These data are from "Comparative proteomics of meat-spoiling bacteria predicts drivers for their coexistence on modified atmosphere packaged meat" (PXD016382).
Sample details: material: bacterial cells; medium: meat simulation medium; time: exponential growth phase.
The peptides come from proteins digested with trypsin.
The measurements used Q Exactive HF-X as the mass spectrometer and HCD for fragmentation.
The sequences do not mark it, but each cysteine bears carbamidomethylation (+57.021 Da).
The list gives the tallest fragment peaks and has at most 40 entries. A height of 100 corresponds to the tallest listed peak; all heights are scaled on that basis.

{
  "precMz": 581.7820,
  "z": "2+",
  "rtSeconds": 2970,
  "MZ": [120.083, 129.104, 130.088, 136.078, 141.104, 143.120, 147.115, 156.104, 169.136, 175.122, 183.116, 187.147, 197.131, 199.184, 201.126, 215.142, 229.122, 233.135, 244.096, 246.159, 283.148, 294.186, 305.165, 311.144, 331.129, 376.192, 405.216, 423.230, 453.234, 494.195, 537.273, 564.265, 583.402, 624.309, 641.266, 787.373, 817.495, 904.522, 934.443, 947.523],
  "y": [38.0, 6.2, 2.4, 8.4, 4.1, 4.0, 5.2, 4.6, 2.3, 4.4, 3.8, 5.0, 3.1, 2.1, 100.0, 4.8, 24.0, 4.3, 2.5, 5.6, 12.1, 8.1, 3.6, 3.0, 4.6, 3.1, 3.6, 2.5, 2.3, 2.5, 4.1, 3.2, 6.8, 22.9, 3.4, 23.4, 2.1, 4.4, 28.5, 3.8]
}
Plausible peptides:
1) DIFYSNEFK	0.99
Precursor mass error: +13.1 ppm
Intensity explained: 80%
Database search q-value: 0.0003
Protein: Uncharacterized protein (BTBSAS_110049, A0A1D2KJ00)
Location: 19-27
Observed mass: 1161.549 Da
Order taken from the database: D1-I2
Interpreted peaks: 120.083 is F immonium; 129.104 is y1-H2O+; 130.088 is y1-NH3+; 136.078 is Y immonium; 147.115 is y1+; 201.126 is a2+; 229.122 is b2+; 244.096 is NE internal; 283.148 is FY-CO internal; 294.186 is y2+; 311.144 is FY internal; 331.129 is SNE internal; 376.192 is b3+; 405.216 is y3-H2O+; 423.230 is y3+; 494.195 is YSNE internal; 537.273 is y4+; 624.309 is y5+; 787.373 is y6+; 934.443 is y7+